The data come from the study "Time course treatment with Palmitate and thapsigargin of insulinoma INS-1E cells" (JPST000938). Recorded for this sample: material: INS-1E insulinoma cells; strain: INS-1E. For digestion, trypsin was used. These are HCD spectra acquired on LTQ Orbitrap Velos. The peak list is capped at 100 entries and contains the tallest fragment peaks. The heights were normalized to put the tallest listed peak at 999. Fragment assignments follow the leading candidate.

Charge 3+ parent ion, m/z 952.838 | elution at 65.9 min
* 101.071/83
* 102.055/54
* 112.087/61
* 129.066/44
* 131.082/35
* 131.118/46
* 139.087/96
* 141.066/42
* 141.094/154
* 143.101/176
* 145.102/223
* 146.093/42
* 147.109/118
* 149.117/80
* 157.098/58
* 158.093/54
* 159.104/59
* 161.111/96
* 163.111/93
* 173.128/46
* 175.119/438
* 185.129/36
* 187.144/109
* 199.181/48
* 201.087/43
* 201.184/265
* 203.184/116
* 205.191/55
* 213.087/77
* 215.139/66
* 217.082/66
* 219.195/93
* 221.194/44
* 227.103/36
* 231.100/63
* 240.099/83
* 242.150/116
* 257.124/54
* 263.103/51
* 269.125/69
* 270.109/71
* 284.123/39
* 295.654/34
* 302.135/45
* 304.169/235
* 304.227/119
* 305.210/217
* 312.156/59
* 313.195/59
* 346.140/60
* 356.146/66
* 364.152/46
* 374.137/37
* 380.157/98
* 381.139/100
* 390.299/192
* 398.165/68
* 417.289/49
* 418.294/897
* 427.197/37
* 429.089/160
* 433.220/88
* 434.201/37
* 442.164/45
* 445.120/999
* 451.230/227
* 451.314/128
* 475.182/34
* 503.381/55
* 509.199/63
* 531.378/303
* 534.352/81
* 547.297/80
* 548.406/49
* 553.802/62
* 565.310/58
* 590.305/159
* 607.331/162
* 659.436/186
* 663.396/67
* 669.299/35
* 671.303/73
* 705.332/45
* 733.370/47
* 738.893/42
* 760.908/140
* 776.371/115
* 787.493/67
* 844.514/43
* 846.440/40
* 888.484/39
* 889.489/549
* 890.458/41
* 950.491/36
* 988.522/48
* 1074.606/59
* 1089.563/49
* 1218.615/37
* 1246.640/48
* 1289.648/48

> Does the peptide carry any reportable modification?
Yes; an iTRAQ 8-plex tag on the N-terminus.

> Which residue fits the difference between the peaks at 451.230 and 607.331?
The peaks are 156.101 apart, matching arginine (R) with residue mass 156.101.

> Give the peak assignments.
175.119 → y1
451.230 → y3
607.331 → y4
553.802 → y9++
760.908 → y13++
733.370 → y19+++
418.294 → b1
531.378 → b2
659.436 → b3
787.493 → b4
844.514 → b5
1074.606 → b7
158.093 → y1-NH3
433.220 → y3-H2O
434.201 → y3-NH3
590.305 → y4-NH3
295.654 → y4-NH3++
705.332 → y5-NH3
776.371 → y6-NH3
888.484 → y7-H2O
988.522 → y8-NH3
1089.563 → y9-NH3
1218.615 → y10-NH3
1289.648 → y11-NH3
390.299 → a1
503.381 → a2
284.123 → int. AET-H2O
302.135 → int. AET
346.140 → int. FDT-H2O
364.152 → int. FDT
101.071 → imm(Q)
102.055 → imm(E)
112.087 → imm(R-NH3)
305.210 → intact tag

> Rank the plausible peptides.
#1 [+304.2054]-ILQQGTEFDTLAETVLADRFER	0.99